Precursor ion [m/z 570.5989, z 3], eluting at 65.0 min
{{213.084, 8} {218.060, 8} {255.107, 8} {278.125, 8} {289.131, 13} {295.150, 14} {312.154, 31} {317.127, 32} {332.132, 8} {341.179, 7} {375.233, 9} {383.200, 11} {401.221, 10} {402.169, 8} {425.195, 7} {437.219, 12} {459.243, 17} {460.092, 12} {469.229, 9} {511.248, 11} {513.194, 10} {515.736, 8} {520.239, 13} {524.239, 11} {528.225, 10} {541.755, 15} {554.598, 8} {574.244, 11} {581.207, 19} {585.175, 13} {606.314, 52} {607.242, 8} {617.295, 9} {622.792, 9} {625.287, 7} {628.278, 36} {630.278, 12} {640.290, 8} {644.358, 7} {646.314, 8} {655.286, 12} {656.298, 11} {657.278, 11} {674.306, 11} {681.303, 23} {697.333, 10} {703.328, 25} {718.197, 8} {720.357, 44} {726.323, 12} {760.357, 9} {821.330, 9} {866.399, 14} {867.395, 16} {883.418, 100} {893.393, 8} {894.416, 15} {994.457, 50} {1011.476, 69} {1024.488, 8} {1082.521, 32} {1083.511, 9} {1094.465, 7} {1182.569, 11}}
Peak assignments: 213.084 = PD internal | 218.060 = b2 | 289.131 = a3 | 295.150 = y2-NH3 | 312.154 = VPD internal | 317.127 = b3 | 459.243 = y3 | 511.248 = PDVAQ internal | 541.755 = y8++ | 606.314 = y4 | 628.278 = b6 | 640.290 = y10-NH3++ | 681.303 = b7-H2O | 697.333 = y11++ | 703.328 = y5-NH3 | 720.357 = y5 | 866.399 = y6-NH3 | 883.418 = y6 | 994.457 = y7-NH3 | 1011.476 = y7 | 1082.521 = y8
Likeliest peptide: C[Carbamidomethyl]GVPDVAQYNFFHR
How sure: almost certain, 99%
Molecular formula: C77H108N22O21S
Explained intensity: 59%
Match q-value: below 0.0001
Precursor neutral mass: 1708.775 Da

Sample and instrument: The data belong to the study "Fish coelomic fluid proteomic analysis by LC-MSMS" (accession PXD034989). Proteins were cut into peptides with trypsin. These spectra were measured on timsTOF Pro.